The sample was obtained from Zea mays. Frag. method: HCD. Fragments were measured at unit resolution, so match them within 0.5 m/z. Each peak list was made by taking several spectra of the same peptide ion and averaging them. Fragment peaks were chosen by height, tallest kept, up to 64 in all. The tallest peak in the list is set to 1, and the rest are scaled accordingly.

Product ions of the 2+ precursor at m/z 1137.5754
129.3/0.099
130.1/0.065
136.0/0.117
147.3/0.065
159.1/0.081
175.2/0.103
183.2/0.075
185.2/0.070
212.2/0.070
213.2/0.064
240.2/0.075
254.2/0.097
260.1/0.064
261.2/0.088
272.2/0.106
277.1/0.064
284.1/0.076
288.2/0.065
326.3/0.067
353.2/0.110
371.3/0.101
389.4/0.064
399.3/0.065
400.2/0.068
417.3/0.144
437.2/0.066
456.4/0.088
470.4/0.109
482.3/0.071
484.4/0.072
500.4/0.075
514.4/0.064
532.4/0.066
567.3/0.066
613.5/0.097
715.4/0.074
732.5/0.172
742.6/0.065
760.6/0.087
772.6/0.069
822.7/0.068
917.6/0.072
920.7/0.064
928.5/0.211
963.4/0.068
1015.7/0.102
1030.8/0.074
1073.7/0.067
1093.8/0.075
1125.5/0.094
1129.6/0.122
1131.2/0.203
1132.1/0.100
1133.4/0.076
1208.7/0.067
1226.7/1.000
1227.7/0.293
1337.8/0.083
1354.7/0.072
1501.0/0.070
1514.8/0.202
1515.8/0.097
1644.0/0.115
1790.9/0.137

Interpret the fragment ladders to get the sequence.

Precursor: m/z 1137.5754; charge: 2+; neutral mass: 2273.136 Da.

In the y series, reading runs from the C-terminus and begins at water plus a proton (19.018):
y1 175.2: +156.2 = R
y2 288.2: +113.0 = L/I
y3 417.3: +129.1 = E
y4 532.4: +115.1 = D
y6 732.5: +200.1 = perhaps A + E, or C + P, or L/I + S, or T + V (order unknown)
y8 928.5: +196.0 = perhaps P + V (order unknown)
y9 1015.7: +87.2 = S
y? 1129.6: +113.9 = perhaps N, or G + G
y? 1226.7: +97.1 = P
y? 1354.7: +128.0 = K/Q
y? 1514.8: +160.1 = perhaps C + G (order unknown)
y? 1644.0: +129.2 = E
y? 1790.9: +146.9 = F
From the last y ion up to MH+: 483.2 = a gap of unknown composition

b ions: N-terminus first, starting mass one proton (1.007):
b? 272.2: +271.2 = perhaps D + R (order unknown)
b? 371.3: +99.1 = V
b? 484.4: +113.1 = L/I
b? 760.6: +276.2 = perhaps E + F, or E + M(+15.99), or L/I + Y (order unknown)

From these steps alone: [271.2]VLFE[160.1](K/Q)P[113.9]S[196.0][200.1]DELR. L = Leu or Ile.

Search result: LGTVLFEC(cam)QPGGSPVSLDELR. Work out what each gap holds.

Gap 271.2 -> LGT (271.153)
Gap 160.1 -> C(cam) (160.031)
Gap 113.9 -> GG (114.043)
Gap 196.0 -> PV (196.121)
Gap 200.1 -> SL (200.116)
Whole peptide: calculated 2273.136 Da, measured 2273.136.

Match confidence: confident, 99%
Labelled peaks: y12 (1226.7), y12+i (1227.7), y8 (928.5), y14 (1514.8), y6 (732.5), y3 (417.3), y16 (1790.9), y11 (1129.6), y15 (1644.0), b4-H2O (353.2), b3 (272.2), y1 (175.2), y9 (1015.7), b4 (371.3), b3-H2O (254.2), b6-H2O (613.5), y14+i (1515.8), a5 (456.4), b7 (760.6), y13-NH3 (1337.8), y6-NH3 (715.4), y13 (1354.7), b5 (484.4), y15²⁺ (822.7), y12-H2O (1208.7), y4 (532.4), b7-H2O (742.6), y2 (288.2), y3-H2O (399.3), y4-H2O (514.4)